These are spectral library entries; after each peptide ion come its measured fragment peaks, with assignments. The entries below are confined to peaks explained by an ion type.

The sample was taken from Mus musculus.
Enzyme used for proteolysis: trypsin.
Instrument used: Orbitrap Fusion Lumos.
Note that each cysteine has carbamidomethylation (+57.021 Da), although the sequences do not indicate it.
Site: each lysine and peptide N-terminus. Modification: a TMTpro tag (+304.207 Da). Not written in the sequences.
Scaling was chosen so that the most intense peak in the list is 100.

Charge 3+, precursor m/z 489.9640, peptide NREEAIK
112.087  6 [imm(R-17)]
288.182  7 [b2(2+)]
305.214  51 [intact tag]
417.226  22 [b4(2+)]
419.257  20 [b1]
451.319  100 [y1]
558.331  16 [b2-17]
564.403  17 [y2]
635.440  18 [y3]
687.373  23 [b3-17]
805.448  19 [a4]
816.417  32 [b4-17]
833.444  29 [b4]
876.485  14 [a5]
887.453  22 [b5-17]
904.479  27 [b5]
989.568  27 [a6]
1017.563  12 [b6]
1467.875  28 [precursor]
Estimated confidence: high, 99%

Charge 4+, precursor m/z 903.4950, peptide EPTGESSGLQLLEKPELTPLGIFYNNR
120.080  11 [imm(F)]
136.075  9 [imm(Y)]
143.117  5 [internal GL-28]
171.112  6 [internal GL]
175.118  10 [y1]
183.149  11 [internal PL-28]
187.071  9 [internal GE]
199.107  8 [internal PT]
211.143  6 [internal PL]
214.154  5 [internal LQ-28]
227.102  13 [internal PE]
242.149  12 [internal LQ]
268.165  8 [internal PLG]
305.214  42 [intact tag]
340.186  4 [internal PEL]
381.249  3 [internal PLGI]
385.173  8 [internal PTGE]
403.203  4 [y3]
406.261  6 [a1]
434.256  64 [b1]
441.233  4 [internal PELT]
547.292  3 [y9(2+)]
562.350  27 [internal EK]
566.265  6 [y4]
604.362  4 [a3]
614.345  11 [b3-18]
632.356  33 [b3]
671.367  9 [b4-18]
675.434  18 [internal LEK]
689.377  33 [b4]
713.335  17 [y5]
788.520  12 [internal LLEK]
790.426  4 [a5]
818.420  56 [b5]
826.420  6 [y6]
883.440  25 [y7]
887.443  6 [b6-18]
905.450  13 [b6]
974.471  10 [b7-18]
992.484  13 [b7]
996.525  13 [y8]
1031.494  27 [b8-18]
1049.504  72 [b8]
1076.551  7 [y9-17]
1093.576  77 [y9]
1134.592  7 [a9]
1162.588  19 [b9]
1194.625  13 [y10]
1290.650  12 [b10]
1307.708  15 [y11]
1516.786  12 [y13-17]
1533.800  100 [y13]
1966.104  17 [y14]
2208.230  18 [y16]
Estimated confidence: high, 99%

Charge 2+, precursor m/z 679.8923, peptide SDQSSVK
305.214  71 [intact tag]
364.251  7 [a1]
392.245  28 [b1]
451.319  100 [y1]
507.272  69 [b2]
550.387  28 [y2]
607.336  9 [a3]
635.330  27 [b3]
637.419  26 [y3]
694.365  9 [a4]
722.362  31 [b4]
724.450  24 [y4]
781.395  8 [a5]
791.383  25 [b5-18]
809.394  58 [b5]
834.501  9 [y5-18]
835.479  12 [y5-17]
852.509  18 [y5]
880.467  17 [a6]
890.452  13 [b6-18]
908.462  23 [b6]
967.533  10 [y6]
Estimated confidence: high, 99%

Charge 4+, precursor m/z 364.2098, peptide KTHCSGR
110.071  100 [imm(H)]
112.086  7 [imm(R-17)]
157.108  2 [y1-18]
158.092  21 [y1-17]
175.118  38 [y1]
211.118  2 [internal TH-28]
215.113  6 [y2-17]
220.074  4 [internal CS-28]
221.103  2 [internal TH-18]
232.140  8 [y2]
239.113  5 [internal TH]
248.069  4 [internal CS]
298.096  5 [internal HC]
302.145  4 [y3-17]
305.214  38 [intact tag]
319.172  21 [y3]
461.191  3 [y4-18]
462.175  7 [y4-17]
479.202  40 [y4]
616.260  19 [y5]
699.298  2 [y6-18]
709.519  7 [a1]
717.308  16 [y6]
737.514  16 [b1]
810.568  7 [a2]
820.552  2 [b2-18]
838.562  6 [b2]
Estimated confidence: high, 99%

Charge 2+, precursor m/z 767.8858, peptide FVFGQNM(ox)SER
120.080  29 [imm(F)]
158.092  22 [y1-17]
175.118  93 [y1]
287.134  8 [y2-17]
300.130  8 [internal GQN]
304.161  35 [y2]
305.214  56 [intact tag]
374.166  11 [y3-17]
391.193  28 [y3]
424.287  51 [a1]
452.282  77 [b1]
474.229  15 [y4-64]
523.355  15 [a2]
551.350  70 [b2]
588.272  12 [y5-64]
670.422  11 [a3]
698.417  35 [b3]
716.332  7 [y6-64]
735.885  100 [precursor-64(2+)]
755.439  11 [b4]
773.351  17 [y7-64]
883.498  19 [b5]
920.420  36 [y8-64]
969.543  11 [a6]
997.539  13 [b6]
1019.485  39 [y9-64]
Estimated confidence: high, 99%

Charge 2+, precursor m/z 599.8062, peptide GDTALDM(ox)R
112.086  3 [imm(R-17)]
157.108  2 [y1-18]
158.092  9 [y1-17]
175.118  18 [y1]
258.155  100 [y2-64]
305.127  1 [y2-17]
305.214  13 [intact tag]
322.154  14 [y2]
362.235  4 [b1]
373.183  3 [y3-64]
449.268  2 [a2]
477.262  9 [b2]
486.268  1 [y4-64]
550.315  3 [a3]
557.302  3 [y5-64]
567.807  29 [precursor-64(2+)]
578.310  7 [b3]
621.350  3 [a4]
631.336  2 [b4-18]
649.347  18 [b4]
658.351  22 [y6-64]
722.347  3 [y6]
734.434  1 [a5]
762.430  7 [b5]
773.376  2 [y7-64]
849.461  3 [a6]
877.457  23 [b6]
Estimated confidence: high, 99%